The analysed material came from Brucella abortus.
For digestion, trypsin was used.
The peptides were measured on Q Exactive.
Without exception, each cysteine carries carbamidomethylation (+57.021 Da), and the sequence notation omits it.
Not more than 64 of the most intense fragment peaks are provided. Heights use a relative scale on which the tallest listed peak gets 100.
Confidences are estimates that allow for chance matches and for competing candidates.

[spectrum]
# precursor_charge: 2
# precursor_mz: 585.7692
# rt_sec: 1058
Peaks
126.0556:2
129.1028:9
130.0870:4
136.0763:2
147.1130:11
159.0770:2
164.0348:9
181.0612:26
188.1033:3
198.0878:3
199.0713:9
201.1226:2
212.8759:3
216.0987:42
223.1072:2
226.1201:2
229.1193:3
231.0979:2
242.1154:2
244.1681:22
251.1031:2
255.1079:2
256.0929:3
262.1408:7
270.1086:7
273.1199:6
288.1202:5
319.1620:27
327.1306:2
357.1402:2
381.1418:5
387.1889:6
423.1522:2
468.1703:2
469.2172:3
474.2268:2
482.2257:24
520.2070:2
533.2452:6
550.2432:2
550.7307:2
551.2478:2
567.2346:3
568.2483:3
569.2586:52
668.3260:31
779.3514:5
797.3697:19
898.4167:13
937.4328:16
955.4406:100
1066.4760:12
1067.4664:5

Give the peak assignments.
129.1028 [y1-H2O] | 130.0870 [y1-NH3] | 136.0763 [imm(Y)] | 147.1130 [y1] | 159.0770 [int GT] | 188.1033 [a2] | 198.0878 [b2-H2O] | 199.0713 [b2-NH3] | 201.1226 [int EV-CO] | 216.0987 [b2] | 223.1072 [int SY-CO] | 229.1193 [int EV] | 231.0979 [int TE] | 251.1031 [int SY] | 255.1079 [b3-H2O] | 256.0929 [b3-NH3] | 262.1408 [y2] | 270.1086 [int GTE-H2O] | 273.1199 [b3] | 288.1202 [int GTE] | 319.1620 [y3] | 357.1402 [b4-NH3] | 387.1889 [int GTEV] | 423.1522 [int SYGD] | 469.2172 [y9-H2O^2+] | 482.2257 [y4] | 533.2452 [y10-H2O^2+] | 551.2478 [y5-H2O] | 569.2586 [y5] | 668.3260 [y6] | 779.3514 [y7-H2O] | 797.3697 [y7] | 898.4167 [y8] | 937.4328 [y9-H2O] | 955.4406 [y9] | 1066.4760 [y10-NH3]

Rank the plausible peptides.
SQGTEVSYGDK 99%